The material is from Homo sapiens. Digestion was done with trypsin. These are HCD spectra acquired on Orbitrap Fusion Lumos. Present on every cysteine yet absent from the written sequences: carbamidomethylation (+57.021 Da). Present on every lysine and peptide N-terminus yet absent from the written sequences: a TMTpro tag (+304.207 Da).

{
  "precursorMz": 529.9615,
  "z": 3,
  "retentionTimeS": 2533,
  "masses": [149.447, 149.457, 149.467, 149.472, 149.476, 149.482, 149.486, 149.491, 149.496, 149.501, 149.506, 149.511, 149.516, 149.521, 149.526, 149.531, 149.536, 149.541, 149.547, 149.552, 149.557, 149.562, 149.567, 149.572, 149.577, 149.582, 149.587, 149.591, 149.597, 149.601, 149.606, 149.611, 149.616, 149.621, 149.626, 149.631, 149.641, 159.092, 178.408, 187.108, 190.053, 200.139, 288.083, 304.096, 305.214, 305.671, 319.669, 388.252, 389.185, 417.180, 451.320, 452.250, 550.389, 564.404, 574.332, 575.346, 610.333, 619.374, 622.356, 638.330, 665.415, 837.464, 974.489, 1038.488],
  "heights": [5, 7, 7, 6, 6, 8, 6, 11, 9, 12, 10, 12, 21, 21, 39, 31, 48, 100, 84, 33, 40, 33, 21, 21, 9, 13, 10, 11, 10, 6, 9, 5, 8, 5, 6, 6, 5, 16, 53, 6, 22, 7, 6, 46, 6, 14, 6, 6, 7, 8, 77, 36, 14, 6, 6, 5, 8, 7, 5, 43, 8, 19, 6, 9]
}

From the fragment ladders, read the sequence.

Since the precursor at m/z 529.9615 has charge 3+, its neutral mass is 1586.863 Da.

y series from the C-terminal end, starting value H2O + H+ (19.018):
y1 451.320: +432.302 = K(+304.21)
y2 550.389: +99.069 = V
y3 665.415: +115.026 = D
y5 837.464: +172.049 = a gap, perhaps D + G
Delta mass, final y ion to intact peptide (MH+): 750.41 = a stretch of undetermined residues

b series, N-terminal end first, starting from the mass of a proton (1.007):
b1 452.250: +451.243 = M(+15.99) with the terminal +304.21
b2 638.330: +186.080 = W
b? 1038.488: +400.158 = a stretch of undetermined residues
Last b -> MH+ - H2O (whole peptide): 531.37 = a gap, perhaps K(+304.21) + V

Across the two ladders, b 638.330 to the complement of y 837.464: 113.08 = L/I

Reading, N- to C-terminus: M(+15.99)WL[172.049 Da]DVK (unresolved stretches are given as masses). Read L as L or I.

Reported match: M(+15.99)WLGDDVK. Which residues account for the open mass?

172.049: GD, 172.048 by calculation
Total: 1586.862 Da calculated, 1586.863 Da from the precursor.

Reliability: very strong, 99%
Assignments: 159.092: immonium W; 305.214: whole tag; 451.320: y1; 452.250: b1; 550.389: y2; 574.332: b2-CH4SO; 610.333: a2; 638.330: b2; 665.415: y3; 837.464: y5; 974.489: b6-CH4SO; 1038.488: b6